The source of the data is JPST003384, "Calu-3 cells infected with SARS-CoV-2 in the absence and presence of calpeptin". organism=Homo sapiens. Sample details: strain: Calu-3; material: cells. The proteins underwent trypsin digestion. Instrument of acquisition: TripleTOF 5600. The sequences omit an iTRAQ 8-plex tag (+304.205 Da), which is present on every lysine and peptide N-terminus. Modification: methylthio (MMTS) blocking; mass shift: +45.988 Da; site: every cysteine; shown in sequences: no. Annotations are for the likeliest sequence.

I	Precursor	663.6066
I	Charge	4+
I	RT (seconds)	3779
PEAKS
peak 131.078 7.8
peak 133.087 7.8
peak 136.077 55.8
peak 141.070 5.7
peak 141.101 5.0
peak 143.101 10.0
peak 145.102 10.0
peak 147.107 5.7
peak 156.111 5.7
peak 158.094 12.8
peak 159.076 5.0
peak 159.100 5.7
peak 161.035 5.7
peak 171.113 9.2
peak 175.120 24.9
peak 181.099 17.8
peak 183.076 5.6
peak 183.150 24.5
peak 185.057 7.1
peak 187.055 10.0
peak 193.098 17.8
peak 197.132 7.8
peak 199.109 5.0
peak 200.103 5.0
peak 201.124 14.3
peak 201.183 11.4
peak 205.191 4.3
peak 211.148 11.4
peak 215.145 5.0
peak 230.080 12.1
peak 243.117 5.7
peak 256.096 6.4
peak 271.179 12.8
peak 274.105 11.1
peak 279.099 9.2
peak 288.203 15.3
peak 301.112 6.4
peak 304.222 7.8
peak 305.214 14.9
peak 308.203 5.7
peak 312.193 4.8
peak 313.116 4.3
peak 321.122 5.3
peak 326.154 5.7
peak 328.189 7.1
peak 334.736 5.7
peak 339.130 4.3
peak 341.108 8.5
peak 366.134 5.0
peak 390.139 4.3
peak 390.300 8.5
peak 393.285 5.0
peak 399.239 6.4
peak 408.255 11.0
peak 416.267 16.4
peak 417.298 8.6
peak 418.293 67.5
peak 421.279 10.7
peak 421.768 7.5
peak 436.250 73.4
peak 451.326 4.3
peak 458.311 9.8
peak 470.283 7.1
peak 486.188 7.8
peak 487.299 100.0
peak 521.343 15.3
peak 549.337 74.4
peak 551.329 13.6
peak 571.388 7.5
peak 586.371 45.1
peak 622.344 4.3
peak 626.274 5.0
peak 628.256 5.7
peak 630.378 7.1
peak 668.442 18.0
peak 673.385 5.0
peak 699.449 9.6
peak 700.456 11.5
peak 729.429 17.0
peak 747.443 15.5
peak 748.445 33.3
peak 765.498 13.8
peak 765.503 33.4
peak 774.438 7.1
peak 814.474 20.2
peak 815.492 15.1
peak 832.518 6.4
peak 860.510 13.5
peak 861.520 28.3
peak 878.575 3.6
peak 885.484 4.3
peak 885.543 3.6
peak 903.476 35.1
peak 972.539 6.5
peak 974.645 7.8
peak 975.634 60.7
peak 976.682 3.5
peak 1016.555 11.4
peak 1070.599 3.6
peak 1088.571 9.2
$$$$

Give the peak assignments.
y4 (487.299), b2 (549.337), b1 (436.250), immonium Y (136.077), y5 (586.371), y1 (175.120), y7 (814.474), b4-18 (729.429), y3 (416.267), b4 (747.443), y2 (288.203), a2 (521.343), whole tag (305.214), b5 (860.510), y2-17 (271.179), y1-17 (158.094), int DSA (274.105), a1 (408.255), y6 (699.449), int DLV (328.189), y9 (972.539), int ADN (301.112), y3-17 (399.239), int LPT (312.193)

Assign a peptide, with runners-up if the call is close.
MLPTIIADNAGYDSADLVAQLR
Posterior probability: 99%
Competing matches: none in contention

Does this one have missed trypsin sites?
None were missed.

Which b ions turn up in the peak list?
b1, b2, b4 and b5.

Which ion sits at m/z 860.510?
What appears at m/z 860.510 is b5, namely the first 5 residues (MLPTI), charge 1+.